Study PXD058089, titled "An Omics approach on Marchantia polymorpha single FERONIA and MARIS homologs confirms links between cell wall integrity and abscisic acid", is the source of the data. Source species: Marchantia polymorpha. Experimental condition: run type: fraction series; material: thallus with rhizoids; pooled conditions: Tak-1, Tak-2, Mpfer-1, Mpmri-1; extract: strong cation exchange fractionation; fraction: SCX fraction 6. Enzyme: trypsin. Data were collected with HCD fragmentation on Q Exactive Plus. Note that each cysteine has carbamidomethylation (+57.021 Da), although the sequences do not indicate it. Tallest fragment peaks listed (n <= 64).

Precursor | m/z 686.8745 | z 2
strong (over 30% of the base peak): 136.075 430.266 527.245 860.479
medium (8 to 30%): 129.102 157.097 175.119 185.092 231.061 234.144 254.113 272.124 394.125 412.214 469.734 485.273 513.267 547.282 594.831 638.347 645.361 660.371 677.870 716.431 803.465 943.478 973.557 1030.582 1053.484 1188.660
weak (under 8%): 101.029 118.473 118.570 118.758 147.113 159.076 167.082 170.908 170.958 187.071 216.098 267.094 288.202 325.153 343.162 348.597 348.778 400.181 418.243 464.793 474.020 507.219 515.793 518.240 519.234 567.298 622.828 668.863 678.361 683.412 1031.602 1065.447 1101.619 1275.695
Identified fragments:
147.113  y1
234.144  y2
430.266  y4
716.431  y7
803.465  y8
860.479  y9
973.557  y10
1030.582  y11
515.793  y11++
1101.619  y12
1188.660  y13
594.831  y13++
1275.695  y14
638.347  y14++
185.092  b2
272.124  b3
343.162  b4
400.181  b5
513.267  b6
943.478  b11
129.102  y1-H2O
167.082  b2-H2O
254.113  b3-H2O
325.153  b4-H2O
157.097  a2
485.273  a6
677.870  precursor-H2O++
678.361  precursor-NH3++
159.076  SA internal
216.098  SAG internal
Interpretation: PSSAGLGSTGKPVSK (0.99)
PTMs: none | Calculated mass: 1371.7358 Da | Explained intensity: 46% | Bonds covered: 11 of 14 | From protein: Ig-like domain-containing protein (MARPO_0023s0068, A0A2R6XCJ3)